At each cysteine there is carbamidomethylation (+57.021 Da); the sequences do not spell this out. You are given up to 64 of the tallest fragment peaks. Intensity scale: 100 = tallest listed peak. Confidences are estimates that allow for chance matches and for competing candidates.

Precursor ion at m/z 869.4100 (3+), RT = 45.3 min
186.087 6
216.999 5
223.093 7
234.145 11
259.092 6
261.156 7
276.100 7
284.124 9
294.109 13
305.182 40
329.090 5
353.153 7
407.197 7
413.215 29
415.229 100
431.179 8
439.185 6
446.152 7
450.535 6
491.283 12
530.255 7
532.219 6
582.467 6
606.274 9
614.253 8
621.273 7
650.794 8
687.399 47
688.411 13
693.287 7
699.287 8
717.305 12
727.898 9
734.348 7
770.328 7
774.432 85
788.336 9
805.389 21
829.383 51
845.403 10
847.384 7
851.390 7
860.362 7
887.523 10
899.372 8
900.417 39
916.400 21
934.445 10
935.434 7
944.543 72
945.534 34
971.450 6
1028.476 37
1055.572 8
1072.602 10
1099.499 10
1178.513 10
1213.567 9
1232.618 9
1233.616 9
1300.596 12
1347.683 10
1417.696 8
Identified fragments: 234.145 (y2 +SK), 305.182 (y3 +A), 491.283 (y5 +SV), 687.399 (y7 +PV), 774.432 (y8 +S), 887.523 (y9 +L), 944.543 (y10 +G), 1072.602 (y11 +Q), 1232.618 (y12 +C), 1417.696 (y14 +AN), 845.403 (y17²⁺ +SGQ), 431.179 (b4), 532.219 (b5 +T), 717.305 (b7 +GQ), 788.336 (b8 +A), 916.400 (b9 +Q), 1055.572 (y11-NH3), 284.124 (b3-H2O), 699.287 (b7-H2O), 770.328 (b8-H2O), 899.372 (b9-NH3), 186.087 (internal GQ), 259.092 (internal EE), 1233.616 (y12 isotope)
Proposed sequence: ATEETGQAQSGQANCQGLSPVSVASK via the M+1 peak
Certainty: fairly confident
Matched intensity: 44%
Precursor neutral mass: 2605.208 Da (M+1 peak)
Stretches of unproven order: A1-E4, G6-Q7, S10-Q12, A13-N14, P20-V21, S22-V23, S25-K26

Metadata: The sample was obtained from Homo sapiens. His10-SUMO-2 conjugates purified in one step under denaturing conditions, digested, and analysed by label-free LC-MS/MS on a Q Exactive. The sample: strain: U2OS; treatment: hydroxyurea; time: 2 h; extract: His10-SUMO-2 conjugate purification (denaturing). For digestion, trypsin was used. Precursor fragmentation: HCD.